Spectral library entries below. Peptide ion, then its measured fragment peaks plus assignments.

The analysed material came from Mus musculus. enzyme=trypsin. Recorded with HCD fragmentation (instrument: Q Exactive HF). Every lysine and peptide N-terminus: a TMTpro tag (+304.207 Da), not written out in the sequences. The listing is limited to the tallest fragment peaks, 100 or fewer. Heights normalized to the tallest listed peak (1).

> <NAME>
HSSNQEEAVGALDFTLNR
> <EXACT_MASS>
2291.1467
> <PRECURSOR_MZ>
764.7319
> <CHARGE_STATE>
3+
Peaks
2251.570, 0.10
2145.010, 0.09
1735.558, 0.10
1668.861, 0.09
1490.770, 0.09
1421.242, 0.34
1176.642, 0.32 = y11
1105.604, 0.35 = y10
1093.052, 0.09
1075.550, 0.14
1073.018, 0.10
1006.538, 1.00 = y9
998.498, 0.33
971.504, 0.10
961.462, 0.14
954.472, 0.11
949.514, 0.31 = y8
878.479, 0.30 = y7
858.444, 0.16 = b5
848.379, 0.16
794.267, 0.08
777.342, 0.13
750.381, 0.11
730.383, 0.29 = b4
650.365, 0.91 = y5
625.327, 0.07
617.367, 0.08
616.339, 0.10 = b3
575.281, 0.25
569.220, 0.09
568.786, 0.12
559.353, 0.09
558.768, 0.65 = b7^2
550.254, 0.16 = b7-NH3^2
542.928, 0.07
529.309, 0.10 = b2
503.718, 0.09
494.247, 0.79 = b6^2
485.733, 0.30 = b6-NH3^2
462.730, 0.09
451.324, 0.08
442.276, 0.32 = b1
441.990, 0.08
429.726, 0.61 = b5^2
415.727, 0.12
412.450, 0.08
402.249, 0.09 = y3
390.092, 0.09
376.917, 0.08
374.209, 0.35
365.695, 0.30 = b4^2
356.691, 0.13 = b4-H2O^2
355.315, 0.08
355.303, 0.27
308.674, 0.09 = b3^2
305.215, 0.07 = intact tag
302.833, 0.40
299.668, 0.10 = b3-H2O^2
272.337, 0.08
272.137, 0.10 = y2-NH3
207.792, 0.07
203.012, 0.07
195.068, 0.06
181.619, 0.06
180.040, 0.08
178.770, 0.08
175.120, 0.17 = y1
168.292, 0.08
160.811, 0.07
155.161, 0.07
137.606, 0.07
124.257, 0.07
120.082, 0.10 = F immonium
115.084, 0.09
110.072, 0.92 = H immonium
108.844, 0.07
105.283, 0.07
102.381, 0.06
101.055, 0.07
//
Confidence in the match: high, 99%